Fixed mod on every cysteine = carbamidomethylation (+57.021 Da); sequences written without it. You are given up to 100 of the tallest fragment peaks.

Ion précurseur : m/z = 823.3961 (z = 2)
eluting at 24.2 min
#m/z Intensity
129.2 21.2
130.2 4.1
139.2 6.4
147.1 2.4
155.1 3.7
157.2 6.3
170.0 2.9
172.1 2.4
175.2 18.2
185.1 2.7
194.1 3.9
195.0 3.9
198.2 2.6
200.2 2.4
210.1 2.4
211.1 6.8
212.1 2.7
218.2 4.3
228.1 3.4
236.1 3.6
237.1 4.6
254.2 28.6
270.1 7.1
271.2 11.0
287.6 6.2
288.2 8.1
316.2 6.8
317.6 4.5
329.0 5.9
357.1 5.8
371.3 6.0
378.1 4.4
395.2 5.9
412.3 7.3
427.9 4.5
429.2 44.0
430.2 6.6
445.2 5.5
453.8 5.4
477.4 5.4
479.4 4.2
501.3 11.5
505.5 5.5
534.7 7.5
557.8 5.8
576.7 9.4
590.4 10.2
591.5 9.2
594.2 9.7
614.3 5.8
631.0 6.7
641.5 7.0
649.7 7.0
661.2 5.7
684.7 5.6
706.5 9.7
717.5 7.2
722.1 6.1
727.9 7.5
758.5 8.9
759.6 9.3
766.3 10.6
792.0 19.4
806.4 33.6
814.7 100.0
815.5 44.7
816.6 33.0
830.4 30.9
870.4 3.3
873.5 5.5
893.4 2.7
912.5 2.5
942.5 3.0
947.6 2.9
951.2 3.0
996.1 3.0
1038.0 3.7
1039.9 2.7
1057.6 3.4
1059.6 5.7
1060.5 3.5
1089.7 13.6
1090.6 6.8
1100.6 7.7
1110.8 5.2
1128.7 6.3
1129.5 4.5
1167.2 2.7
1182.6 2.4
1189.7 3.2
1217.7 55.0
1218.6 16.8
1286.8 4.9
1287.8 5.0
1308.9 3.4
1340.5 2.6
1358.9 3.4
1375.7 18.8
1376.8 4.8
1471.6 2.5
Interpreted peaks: prec-H2O++ (814.7), b7 (830.4), y1 (175.2), y2-NH3 (271.2), b10++ (594.2), y2 (288.2), y2-H2O (270.1), y1-H2O (157.2), y11 iso1 (1287.8), y11 (1286.8), b9 (1057.6), b12-H2O (1340.5), b13 (1471.6)
Shortlist:
1. M[Oxidation]PDEIEVRAEGDIR (prob. 0.90)
Modifications: oxidation on M1 | Elemental formula: C67H112N20O26S | Monoisotopic mass: 1644.7777 Da | Backbone bonds with an ion: 6 of 13 | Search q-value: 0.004 | Measured neutral mass: 1644.778 Da | Order taken from the database: M1-D3, E4-V7, R8-A9, G11-D12

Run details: Species: Mycolicibacterium smegmatis. The sample: material: whole cells; medium: Middlebrook 7H9; time: mid-exponential phase (OD600 0.8); genotype: wild type. The enzyme used for digestion was trypsin. Recorded on Orbitrap Fusion. Low-resolution MS/MS; allow 0.5 m/z on fragment masses.